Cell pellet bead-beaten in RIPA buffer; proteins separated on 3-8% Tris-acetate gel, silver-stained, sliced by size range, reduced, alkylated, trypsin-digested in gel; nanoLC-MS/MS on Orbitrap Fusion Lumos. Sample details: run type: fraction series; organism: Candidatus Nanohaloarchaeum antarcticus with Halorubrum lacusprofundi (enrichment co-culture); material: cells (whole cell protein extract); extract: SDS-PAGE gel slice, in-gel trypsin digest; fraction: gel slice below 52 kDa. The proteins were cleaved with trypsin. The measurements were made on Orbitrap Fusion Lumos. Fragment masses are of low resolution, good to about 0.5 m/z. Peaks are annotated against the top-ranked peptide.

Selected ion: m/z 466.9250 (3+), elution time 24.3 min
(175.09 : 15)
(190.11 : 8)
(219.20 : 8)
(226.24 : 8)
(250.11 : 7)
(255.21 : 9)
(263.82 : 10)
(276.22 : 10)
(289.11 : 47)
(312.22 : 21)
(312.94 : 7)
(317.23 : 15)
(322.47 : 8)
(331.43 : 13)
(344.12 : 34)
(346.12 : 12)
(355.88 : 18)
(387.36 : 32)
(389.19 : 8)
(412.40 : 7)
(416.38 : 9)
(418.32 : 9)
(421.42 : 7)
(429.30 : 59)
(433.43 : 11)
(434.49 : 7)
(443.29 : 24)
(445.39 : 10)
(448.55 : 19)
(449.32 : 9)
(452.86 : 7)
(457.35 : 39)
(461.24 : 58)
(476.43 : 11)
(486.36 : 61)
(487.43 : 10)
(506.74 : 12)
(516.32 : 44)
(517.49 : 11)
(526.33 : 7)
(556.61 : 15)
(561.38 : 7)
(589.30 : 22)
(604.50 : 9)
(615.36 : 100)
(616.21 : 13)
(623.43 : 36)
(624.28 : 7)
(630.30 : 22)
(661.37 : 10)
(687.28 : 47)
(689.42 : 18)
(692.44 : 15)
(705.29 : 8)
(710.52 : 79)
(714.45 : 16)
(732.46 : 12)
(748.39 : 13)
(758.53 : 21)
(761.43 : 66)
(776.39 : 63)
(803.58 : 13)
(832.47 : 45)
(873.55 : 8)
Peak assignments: y1 175.09, b5 2+ 263.82, y6 2+ 355.88, y3 387.36, b4-NH3 412.40, b4 429.30, b8 2+ 457.35, prec-H2O 3+ 461.24, y4 486.36, y4 iso1 487.43, b9 2+ 506.74, b5 526.33, b10 2+ 556.61, y5 623.43, y5 iso1 624.28, b6 689.42, y6 710.52, b7 776.39, y7 873.55
Proposed sequence: TRGNPYSHVVLR (prob. 99%)
Monoisotopic mass: 1397.7528 Da | Precursor mass error: +0.3 ppm | Intensity explained: 40% | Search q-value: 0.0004